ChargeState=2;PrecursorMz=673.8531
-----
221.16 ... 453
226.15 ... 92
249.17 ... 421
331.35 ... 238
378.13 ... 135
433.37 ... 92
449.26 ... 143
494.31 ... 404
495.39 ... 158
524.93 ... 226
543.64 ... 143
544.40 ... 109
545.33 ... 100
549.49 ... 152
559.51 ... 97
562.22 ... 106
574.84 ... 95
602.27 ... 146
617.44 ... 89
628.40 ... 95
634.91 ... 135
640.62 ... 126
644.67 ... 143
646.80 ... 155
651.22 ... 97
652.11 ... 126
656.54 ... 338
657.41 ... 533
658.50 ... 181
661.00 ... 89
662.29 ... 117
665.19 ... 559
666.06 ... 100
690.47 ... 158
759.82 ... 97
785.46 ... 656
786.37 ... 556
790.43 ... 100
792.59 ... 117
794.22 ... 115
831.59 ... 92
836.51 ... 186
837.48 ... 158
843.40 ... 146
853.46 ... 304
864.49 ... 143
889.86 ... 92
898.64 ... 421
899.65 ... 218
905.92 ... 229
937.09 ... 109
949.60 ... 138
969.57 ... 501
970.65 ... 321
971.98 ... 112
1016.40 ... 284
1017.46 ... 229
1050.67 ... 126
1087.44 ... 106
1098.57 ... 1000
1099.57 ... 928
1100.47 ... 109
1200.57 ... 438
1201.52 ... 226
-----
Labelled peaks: 221.16 a2+ | 249.17 b2+ | 331.35 y3+ | 378.13 b3+ | 449.26 b4+ | 494.31 y4+ | 495.39 y4+ isotope | 562.22 b5+ | 657.41 y5+ | 658.50 y5+ isotope | 665.19 precursor-H2O++ | 690.47 b6+ | 785.46 y6+ | 836.51 b7-NH3+ | 853.46 b7+ | 898.64 y7+ | 899.65 y7+ isotope | 969.57 y8+ | 970.65 y8+ isotope | 1016.40 b8+ | 1017.46 b8+ isotope | 1087.44 b9+ | 1098.57 y9+ | 1200.57 b10+ | 1201.52 b10+ isotope
Leading candidate: TFEALQYYALK
How sure: secure
Modified residues: none | Monoisotopic mass: 1345.6918 Da | Precursor error: -0.1 ppm | Matched intensity: 57% | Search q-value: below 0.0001 | Residues whose order the peaks leave open: T1-F2

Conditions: Species in the dataset: Bathymodiolus thermophilus and Bathymodiolus azoricus. Experimental condition: material: gill tissue. Enzyme used for proteolysis: trypsin. Expect fragment mass errors of up to 0.5 m/z.